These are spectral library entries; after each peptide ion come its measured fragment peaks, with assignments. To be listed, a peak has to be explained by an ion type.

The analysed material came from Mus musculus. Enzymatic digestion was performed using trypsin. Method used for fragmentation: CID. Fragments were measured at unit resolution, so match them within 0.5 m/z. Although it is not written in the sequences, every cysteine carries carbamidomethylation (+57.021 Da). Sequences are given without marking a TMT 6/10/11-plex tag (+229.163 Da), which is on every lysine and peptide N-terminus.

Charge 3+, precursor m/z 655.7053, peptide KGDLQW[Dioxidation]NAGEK
<peaks>
376.2[199] y1+
377.1[54] y1+ 13C
380.3[999] b3++
500.7[255] b5++
505.2[84] y2+
562.2[437] y3+
563.2[83] y3+ 13C
633.2[152] y4+
644.3[226] b2+
667.0[508] b7++
702.6[569] b8++
730.7[122] b9++
747.1[128] y5+
748.2[40] y5+ 13C
795.6[399] b10++
1206.4[171] y8+
</peaks>
Chance of being right: 0.90